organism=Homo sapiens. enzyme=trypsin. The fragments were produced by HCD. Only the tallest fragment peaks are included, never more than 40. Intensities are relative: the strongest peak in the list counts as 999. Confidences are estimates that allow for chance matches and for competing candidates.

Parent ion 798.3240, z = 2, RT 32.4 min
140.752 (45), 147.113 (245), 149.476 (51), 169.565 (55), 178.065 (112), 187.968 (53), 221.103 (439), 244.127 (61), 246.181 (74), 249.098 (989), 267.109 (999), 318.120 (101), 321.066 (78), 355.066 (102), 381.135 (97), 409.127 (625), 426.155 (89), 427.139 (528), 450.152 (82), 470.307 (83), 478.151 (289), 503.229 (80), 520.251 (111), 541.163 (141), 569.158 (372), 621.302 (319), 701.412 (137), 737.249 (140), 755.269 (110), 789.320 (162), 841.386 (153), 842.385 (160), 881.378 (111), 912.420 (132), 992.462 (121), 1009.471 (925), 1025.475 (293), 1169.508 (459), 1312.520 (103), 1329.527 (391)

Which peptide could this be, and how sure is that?
Q[+0.9840]HC[+57.0215]C[+57.0215]PAGYTC[+57.0215]NVK, very high

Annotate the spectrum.
y1 at 147.113, y2 at 246.181, b2-H2O at 249.098, b2 at 267.109, internal-C[+57.0215]C[+57.0215] at 321.066, b3-H2O at 409.127, b3 at 427.139, y4-NH3 at 503.229, y4 at 520.251, b4-H2O at 569.158, y5 at 621.302, b6-H2O at 737.249, b6 at 755.269, parent-H2O++ at 789.320, y7 at 841.386, y7 iso1 at 842.385, y8 at 912.420, y9-NH3 at 992.462, y9 at 1009.471, y10 at 1169.508, y11-NH3 at 1312.520, y11 at 1329.527

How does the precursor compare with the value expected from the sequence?
theoretical_mz=798.3236; error=+0.5 ppm.

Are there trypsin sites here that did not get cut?
There are none.

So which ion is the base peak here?
The peak at m/z 267.109 comes from b2, that is, the first 2 residues (QH), charge 1+.